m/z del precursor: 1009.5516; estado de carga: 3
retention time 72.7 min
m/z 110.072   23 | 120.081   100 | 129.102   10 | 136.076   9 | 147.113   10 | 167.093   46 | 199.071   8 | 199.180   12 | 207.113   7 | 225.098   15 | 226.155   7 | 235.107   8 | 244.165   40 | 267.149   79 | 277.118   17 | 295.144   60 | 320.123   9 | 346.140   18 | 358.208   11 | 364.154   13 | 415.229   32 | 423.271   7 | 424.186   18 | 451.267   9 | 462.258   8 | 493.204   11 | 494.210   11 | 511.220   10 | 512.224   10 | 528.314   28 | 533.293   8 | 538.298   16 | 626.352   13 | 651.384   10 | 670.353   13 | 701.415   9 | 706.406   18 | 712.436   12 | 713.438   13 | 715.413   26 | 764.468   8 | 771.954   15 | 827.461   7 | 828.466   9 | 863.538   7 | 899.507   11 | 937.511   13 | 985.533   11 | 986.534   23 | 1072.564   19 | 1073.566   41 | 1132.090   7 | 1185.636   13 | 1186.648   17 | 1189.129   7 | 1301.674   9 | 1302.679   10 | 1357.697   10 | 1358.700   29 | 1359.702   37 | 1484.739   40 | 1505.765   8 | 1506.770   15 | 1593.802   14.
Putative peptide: LLSHSLLVTLASH[Carbamidomethyl]LPSDFTPAVHASLDK
Estimated probability: 0.35
Runners-up: something unlisted (0.65)
Precursor neutral mass: 3025.633 Da
Peaks accounted for:
m/z 110.072   23 [H immonium] | 120.081   100 [F immonium] | 129.102   10 [y1-H2O] | 136.076   9 [n/a] | 147.113   10 [y1] | 167.093   46 [n/a] | 199.071   8 [n/a] | 199.180   12 [a2] | 207.113   7 [n/a] | 225.098   15 [internal SH] | 226.155   7 [n/a] | 235.107   8 [n/a] | 244.165   40 [n/a] | 267.149   79 [y5++] | 277.118   17 [n/a] | 295.144   60 [n/a] | 320.123   9 [n/a] | 346.140   18 [n/a] | 358.208   11 [n/a] | 364.154   13 [n/a] | 415.229   32 [n/a] | 423.271   7 [b8-H2O++] | 424.186   18 [n/a] | 451.267   9 [b4] | 462.258   8 [y4] | 493.204   11 [n/a] | 494.210   11 [n/a] | 511.220   10 [n/a] | 512.224   10 [n/a] | 528.314   28 [n/a] | 533.293   8 [y5] | 538.298   16 [b5] | 626.352   13 [n/a] | 651.384   10 [b6] | 670.353   13 [y6] | 701.415   9 [n/a] | 706.406   18 [b13-H2O++] | 712.436   12 [n/a] | 713.438   13 [n/a] | 715.413   26 [b13++] | 764.468   8 [b7] | 771.954   15 [b14++] | 827.461   7 [n/a] | 828.466   9 [n/a] | 863.538   7 [b8] | 899.507   11 [n/a] | 937.511   13 [y9] | 985.533   11 [n/a] | 986.534   23 [n/a] | 1072.564   19 [n/a] | 1073.566   41 [n/a] | 1132.090   7 [y21++] | 1185.636   13 [y11] | 1186.648   17 [y11 isotope] | 1189.129   7 [n/a] | 1301.674   9 [n/a] | 1302.679   10 [n/a] | 1357.697   10 [n/a] | 1358.700   29 [n/a] | 1359.702   37 [n/a] | 1484.739   40 [y14] | 1505.765   8 [n/a] | 1506.770   15 [n/a] | 1593.802   14 [n/a].

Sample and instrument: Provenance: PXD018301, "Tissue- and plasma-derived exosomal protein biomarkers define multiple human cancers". The study's record names Homo sapiens and Mus musculus. Experimental condition: strain: 4T1 (breast cancer cell line); material: exosomes from cell culture supernatant; extract: sequential ultracentrifugation, tryptic digest. Protease for the digest: trypsin. The data were collected using HCD fragmentation.